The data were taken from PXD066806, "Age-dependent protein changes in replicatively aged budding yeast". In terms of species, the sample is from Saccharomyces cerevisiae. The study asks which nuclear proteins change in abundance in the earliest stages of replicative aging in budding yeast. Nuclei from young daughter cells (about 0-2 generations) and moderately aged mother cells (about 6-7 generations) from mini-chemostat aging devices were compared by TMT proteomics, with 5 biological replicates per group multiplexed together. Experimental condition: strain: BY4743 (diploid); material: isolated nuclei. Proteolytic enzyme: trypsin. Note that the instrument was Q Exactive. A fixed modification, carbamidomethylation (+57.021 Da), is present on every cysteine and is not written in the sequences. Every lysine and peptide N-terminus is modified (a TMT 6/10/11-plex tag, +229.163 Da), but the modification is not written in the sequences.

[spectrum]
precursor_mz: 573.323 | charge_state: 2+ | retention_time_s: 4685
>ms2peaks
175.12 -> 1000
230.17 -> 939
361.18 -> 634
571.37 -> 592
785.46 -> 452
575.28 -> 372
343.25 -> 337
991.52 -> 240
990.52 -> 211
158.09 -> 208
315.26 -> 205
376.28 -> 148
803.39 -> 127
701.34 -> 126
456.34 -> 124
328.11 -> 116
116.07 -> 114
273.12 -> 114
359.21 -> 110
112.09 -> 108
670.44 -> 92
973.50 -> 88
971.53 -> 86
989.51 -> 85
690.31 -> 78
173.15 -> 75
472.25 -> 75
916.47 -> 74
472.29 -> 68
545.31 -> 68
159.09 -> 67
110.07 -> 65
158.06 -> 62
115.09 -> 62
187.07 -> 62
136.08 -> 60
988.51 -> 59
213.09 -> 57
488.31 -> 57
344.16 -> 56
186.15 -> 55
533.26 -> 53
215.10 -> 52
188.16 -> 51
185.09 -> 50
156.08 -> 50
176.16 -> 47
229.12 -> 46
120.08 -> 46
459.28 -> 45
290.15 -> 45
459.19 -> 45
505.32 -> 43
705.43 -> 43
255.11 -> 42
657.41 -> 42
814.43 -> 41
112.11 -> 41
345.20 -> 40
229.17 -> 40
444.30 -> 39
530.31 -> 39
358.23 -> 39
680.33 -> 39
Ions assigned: 112.09 is imm(R-NH3), 158.09 is y1-NH3, 175.12 is y1, 187.07 is int(DA), 215.10 is int(DV), 229.12 is int(LD), 230.17 is tag ion, 273.12 is y2-NH3, 290.15 is y2, 315.26 is a1, 343.25 is b1, 344.16 is y3-NH3, 361.18 is y3, 456.34 is b2, 459.19 is y4-NH3, 571.37 is b3, 575.28 is y5, 670.44 is b4, 690.31 is y6, 785.46 is b5, 803.39 is y7, 971.53 is b7
Peptide matches:
1. LLDVDADR [0.99]
Modified residues: only the fixed ones
Calculated mass: 1144.6291 Da
Explained intensity: 66%
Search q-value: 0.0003
Source protein: rRNA biogenesis protein RRP5 (RRP5, Q05022)
Protein positions: 661-668
Taxon: Saccharomyces cerevisiae
Order not shown by the fragments: none